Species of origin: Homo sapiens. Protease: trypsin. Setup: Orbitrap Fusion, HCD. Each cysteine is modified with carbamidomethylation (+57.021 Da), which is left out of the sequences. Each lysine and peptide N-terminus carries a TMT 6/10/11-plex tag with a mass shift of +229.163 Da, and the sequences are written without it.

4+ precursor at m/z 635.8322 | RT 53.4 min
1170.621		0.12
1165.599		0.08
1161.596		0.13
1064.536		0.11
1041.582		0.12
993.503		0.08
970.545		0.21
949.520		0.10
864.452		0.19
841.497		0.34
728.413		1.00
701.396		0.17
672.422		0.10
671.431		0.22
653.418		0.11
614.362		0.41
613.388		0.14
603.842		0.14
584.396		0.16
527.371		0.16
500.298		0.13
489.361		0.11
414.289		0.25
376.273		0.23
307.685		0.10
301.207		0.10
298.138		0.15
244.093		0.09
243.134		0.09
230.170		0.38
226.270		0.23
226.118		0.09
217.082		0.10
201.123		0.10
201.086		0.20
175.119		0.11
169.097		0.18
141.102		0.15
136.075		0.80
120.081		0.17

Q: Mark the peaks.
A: 175.12 y1, 614.36 y5, 307.69 y5^2+, 701.40 y6, 864.45 y7, 993.50 y8, 1064.54 y9, 1161.60 y10, 301.21 b1, 414.29 b2, 527.37 b3, 584.40 b4, 671.43 b5, 949.52 b7, 1165.60 b9, 653.42 b5-H2O, 141.10 internal PA-CO, 169.10 internal PA, 201.09 internal AE, 217.08 internal SE, 226.12 internal PQ, 243.13 internal EL, 298.14 internal PAE, 136.08 Y immonium, 230.17 intact tag

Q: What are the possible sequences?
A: AILGSYDSELTPAEYSPQLTR
Posterior probability: 0.99

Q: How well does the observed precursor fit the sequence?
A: We calculate m/z 635.8325, so the error is -0.5 ppm.

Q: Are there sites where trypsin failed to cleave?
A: It has none.

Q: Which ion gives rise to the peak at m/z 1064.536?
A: The peak at m/z 1064.536 belongs to y9, i.e. the last 9 residues (AEYSPQLTR), charge 1+.

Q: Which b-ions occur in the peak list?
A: b1, b2, b3, b4, b5, b7 and b9.